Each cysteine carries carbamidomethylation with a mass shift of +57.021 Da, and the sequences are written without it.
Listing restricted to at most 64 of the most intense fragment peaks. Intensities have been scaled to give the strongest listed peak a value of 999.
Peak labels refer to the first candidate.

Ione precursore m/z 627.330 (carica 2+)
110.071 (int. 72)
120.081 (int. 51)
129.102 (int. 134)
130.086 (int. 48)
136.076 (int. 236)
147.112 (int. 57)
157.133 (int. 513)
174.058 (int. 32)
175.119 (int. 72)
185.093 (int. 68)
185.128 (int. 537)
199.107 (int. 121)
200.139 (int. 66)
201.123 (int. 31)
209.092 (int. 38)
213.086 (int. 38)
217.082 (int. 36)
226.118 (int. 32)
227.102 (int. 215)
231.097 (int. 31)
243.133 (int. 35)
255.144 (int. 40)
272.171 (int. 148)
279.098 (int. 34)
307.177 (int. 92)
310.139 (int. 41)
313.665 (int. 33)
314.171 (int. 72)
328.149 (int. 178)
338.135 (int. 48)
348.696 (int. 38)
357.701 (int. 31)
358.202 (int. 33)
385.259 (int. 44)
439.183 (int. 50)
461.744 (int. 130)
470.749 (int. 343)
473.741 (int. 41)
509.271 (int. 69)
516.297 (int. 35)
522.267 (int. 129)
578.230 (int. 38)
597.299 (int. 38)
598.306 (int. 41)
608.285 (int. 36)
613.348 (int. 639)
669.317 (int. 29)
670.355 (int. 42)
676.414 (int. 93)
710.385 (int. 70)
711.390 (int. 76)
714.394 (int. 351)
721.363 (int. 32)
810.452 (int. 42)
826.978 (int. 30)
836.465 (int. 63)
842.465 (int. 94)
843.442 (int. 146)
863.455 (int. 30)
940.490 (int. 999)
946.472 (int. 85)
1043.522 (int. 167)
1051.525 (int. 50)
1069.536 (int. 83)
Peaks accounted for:
m/z 157.133: a2
m/z 175.119: y1
m/z 185.128: b2
m/z 199.107: int TP
m/z 209.092: int EP-H2O
m/z 213.086: int ET-H2O
m/z 227.102: int EP
m/z 231.097: int ET
m/z 243.133: int LE
m/z 255.144: y2-NH3
m/z 272.171: y2
m/z 307.177: y5++
m/z 310.139: int PET-H2O
m/z 314.171: b3
m/z 328.149: int PET
m/z 348.696: y6-H2O++
m/z 357.701: y6++
m/z 385.259: y3
m/z 461.744: y8-H2O++
m/z 470.749: y8++
m/z 516.297: y4
m/z 613.348: y5
m/z 714.394: y6
m/z 843.442: y7
m/z 940.490: y8
m/z 1051.525: y9-H2O
m/z 1069.536: y9
Best candidate: ALEPETPMLPR, 99%
PTMs: none | Elemental formula: C55H92N14O17S | Monoisotopic mass: 1252.6486 Da | Explained intensity: 69% | Neutral mass: 1252.645 Da

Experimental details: Sample source (organism): Homo sapiens. These are HCD spectra.